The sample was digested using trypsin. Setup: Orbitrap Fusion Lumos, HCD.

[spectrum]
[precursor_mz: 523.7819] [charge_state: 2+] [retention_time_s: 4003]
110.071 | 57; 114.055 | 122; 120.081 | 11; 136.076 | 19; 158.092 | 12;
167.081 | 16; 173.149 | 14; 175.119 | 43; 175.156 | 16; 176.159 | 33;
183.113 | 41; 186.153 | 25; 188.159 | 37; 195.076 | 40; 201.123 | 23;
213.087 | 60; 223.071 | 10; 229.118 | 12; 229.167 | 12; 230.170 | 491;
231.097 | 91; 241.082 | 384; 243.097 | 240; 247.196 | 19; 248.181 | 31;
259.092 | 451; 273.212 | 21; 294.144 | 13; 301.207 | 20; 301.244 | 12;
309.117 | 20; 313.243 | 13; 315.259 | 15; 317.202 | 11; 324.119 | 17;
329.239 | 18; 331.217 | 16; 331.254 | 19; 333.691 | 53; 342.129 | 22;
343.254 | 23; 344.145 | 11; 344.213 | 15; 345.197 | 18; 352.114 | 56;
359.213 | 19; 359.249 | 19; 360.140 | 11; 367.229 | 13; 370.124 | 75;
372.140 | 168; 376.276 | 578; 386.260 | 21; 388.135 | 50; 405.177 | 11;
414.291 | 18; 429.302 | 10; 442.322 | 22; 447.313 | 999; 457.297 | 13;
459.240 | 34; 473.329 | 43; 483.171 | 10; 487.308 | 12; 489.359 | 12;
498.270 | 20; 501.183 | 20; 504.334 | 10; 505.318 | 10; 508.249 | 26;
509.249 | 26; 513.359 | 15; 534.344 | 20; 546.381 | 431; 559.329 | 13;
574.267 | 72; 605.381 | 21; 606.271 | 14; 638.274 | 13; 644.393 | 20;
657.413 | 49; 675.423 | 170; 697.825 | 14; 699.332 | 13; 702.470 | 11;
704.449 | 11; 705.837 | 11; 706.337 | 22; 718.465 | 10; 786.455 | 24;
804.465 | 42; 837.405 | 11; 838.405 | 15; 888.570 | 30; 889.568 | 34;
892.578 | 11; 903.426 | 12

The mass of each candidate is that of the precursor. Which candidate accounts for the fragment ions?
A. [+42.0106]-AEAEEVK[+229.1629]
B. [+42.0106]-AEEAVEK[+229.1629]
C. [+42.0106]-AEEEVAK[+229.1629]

The answer is [+42.0106]-AEEEVAK[+229.1629], option C.

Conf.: 99%
Assigned peaks:
447.313 → y2+
376.276 → y1+
230.170 → tag ion
259.092 → int. EE
546.381 → y3+
241.082 → int. EE-H2O
243.097 → b2+
675.423 → y4+
372.140 → b3+
114.055 → b1+
231.097 → int. EE-CO
370.124 → int. EEE-H2O
388.135 → int. EEE
657.413 → y4-H2O+
804.465 → y5+
786.455 → y5-H2O+
201.123 → int. EV-CO
501.183 → b4+
359.249 → y1-NH3+
229.118 → int. EV
344.145 → a3+
483.171 → b4-H2O+
429.302 → y2-H2O+